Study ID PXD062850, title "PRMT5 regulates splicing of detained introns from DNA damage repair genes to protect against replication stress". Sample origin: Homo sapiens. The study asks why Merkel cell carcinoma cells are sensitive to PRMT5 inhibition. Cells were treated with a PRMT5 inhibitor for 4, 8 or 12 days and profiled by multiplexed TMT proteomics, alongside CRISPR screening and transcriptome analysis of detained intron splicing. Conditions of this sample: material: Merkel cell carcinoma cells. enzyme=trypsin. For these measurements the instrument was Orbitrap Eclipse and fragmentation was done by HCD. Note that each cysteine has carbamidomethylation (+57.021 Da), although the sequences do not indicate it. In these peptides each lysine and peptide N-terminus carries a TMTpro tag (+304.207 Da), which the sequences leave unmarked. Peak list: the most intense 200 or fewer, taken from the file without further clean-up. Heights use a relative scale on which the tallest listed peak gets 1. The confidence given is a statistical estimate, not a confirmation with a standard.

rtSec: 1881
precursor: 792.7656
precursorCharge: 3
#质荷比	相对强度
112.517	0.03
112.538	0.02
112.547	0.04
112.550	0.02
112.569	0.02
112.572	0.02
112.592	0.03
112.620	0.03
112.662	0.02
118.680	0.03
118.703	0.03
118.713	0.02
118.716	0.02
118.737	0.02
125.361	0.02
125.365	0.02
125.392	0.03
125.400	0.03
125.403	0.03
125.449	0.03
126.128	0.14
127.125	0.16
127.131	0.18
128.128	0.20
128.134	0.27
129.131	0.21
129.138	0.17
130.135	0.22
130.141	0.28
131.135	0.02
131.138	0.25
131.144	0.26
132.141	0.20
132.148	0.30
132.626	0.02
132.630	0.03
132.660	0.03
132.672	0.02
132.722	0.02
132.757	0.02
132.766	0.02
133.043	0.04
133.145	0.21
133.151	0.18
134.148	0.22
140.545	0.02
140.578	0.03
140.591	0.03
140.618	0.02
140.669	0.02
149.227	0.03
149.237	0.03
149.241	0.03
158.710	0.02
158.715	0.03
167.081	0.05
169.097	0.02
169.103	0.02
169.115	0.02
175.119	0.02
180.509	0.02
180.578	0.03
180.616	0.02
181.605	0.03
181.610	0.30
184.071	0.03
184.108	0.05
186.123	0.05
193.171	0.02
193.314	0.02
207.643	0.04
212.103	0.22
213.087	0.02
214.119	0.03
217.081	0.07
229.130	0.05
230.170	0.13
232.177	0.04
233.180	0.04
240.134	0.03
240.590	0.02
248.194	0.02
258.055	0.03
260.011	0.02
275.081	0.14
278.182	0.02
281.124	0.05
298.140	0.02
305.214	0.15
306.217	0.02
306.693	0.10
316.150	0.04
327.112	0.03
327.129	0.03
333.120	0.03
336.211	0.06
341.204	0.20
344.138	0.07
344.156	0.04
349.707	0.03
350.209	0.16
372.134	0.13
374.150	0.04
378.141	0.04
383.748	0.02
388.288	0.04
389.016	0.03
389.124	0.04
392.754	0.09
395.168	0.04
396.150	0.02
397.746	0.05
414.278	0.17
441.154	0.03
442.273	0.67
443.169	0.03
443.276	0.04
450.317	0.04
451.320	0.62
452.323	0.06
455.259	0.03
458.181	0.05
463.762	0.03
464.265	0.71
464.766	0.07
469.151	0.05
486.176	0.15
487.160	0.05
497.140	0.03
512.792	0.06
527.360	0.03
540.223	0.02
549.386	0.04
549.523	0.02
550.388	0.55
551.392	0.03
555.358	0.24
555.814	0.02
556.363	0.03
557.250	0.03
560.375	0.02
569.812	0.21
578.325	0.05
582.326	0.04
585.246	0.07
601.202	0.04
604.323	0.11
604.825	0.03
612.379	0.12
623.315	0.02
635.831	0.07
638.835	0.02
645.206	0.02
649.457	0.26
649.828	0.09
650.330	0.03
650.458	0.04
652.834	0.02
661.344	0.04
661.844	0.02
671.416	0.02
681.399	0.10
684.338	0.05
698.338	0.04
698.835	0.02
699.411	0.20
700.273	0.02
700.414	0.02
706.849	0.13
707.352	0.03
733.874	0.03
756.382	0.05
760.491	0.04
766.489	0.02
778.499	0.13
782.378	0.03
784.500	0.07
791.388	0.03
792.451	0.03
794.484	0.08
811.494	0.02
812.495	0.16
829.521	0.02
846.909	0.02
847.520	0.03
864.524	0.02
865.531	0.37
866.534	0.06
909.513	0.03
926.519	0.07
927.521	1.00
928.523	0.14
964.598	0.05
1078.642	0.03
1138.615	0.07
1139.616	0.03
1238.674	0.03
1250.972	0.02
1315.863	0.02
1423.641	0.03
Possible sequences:
1. HIGSIDPNCNVSEVVK (prob. 99%)
Molecular formula: C90[13C]14H172N24[15N]4O32S
Calculated monoisotopic mass: 2375.2764 Da
Precursor error: -0.6 ppm
Explained intensity: 76%
Backbone bonds with an ion: 15 of 15
Protein match: [Pyruvate dehydrogenase (acetyl-transferring)] kinase isozyme 2, mitochondrial (PDK2, Q15119)
Residues: 187-202
Order not shown by the fragments: none
Interpreted peaks: reporter ion (126.128), reporter ion (127.125), reporter ion (127.131), reporter ion (128.128), reporter ion (128.134), reporter ion (129.131), reporter ion (129.138), reporter ion (130.135), reporter ion (130.141), reporter ion (131.135), reporter ion (131.138), reporter ion (131.144), reporter ion (132.141), reporter ion (132.148), C(cam) immonium (133.043), reporter ion (133.145), reporter ion (133.151), reporter ion (134.148), int PN-CO (184.108), int NV-CO (186.123), int PN (212.103), int DP (213.087), int NV (214.119), int SE (217.081), int NC (275.081), b2^2+ (278.182), int SID-H2O (298.140), tag ion (305.214), tag ion iso1 (306.217), b3^2+ (306.693), int SID (316.150), int DPN (327.129), b4-H2O^2+ (341.204), b4^2+ (350.209), int PNC (372.134), int CNV (374.150), int NCN (389.124), b5-H2O^2+ (397.746), a1 (414.278), b1 (442.273), b1 iso1 (443.276), y1 (451.320), y1 iso1 (452.323), b6-H2O^2+ (455.259), b6^2+ (464.265), b6^2+ iso1 (464.766), int PNCN (486.176), int DPNC (487.160), b7^2+ (512.792), a2 (527.360), y2 (550.388), y2 iso1 (551.392), b2 (555.358), b2 iso1 (556.363), b8^2+ (569.812), int PNCNV (585.246), b3 (612.379), y3 (649.457), b9^2+ (649.828), b9^2+ iso1 (650.330), y3 iso1 (650.458), a4 (671.416), b4-H2O (681.399), b10-NH3^2+ (698.338), b10-NH3^2+ iso1 (698.835), b4 (699.411), b4 iso1 (700.414), b10^2+ (706.849), b10^2+ iso1 (707.352), b11^2+ (756.382), y4-H2O (760.491), y4 (778.499), a5 (784.500), b5-H2O (794.484), b5 (812.495), y5-H2O (847.520), y5 (865.531), y5 iso1 (866.534), b6-H2O (909.513), b6 (927.521), b6 iso1 (928.523), y6 (964.598), y7 (1078.642), b8 (1138.615), b8 iso1 (1139.616), y8 (1238.674)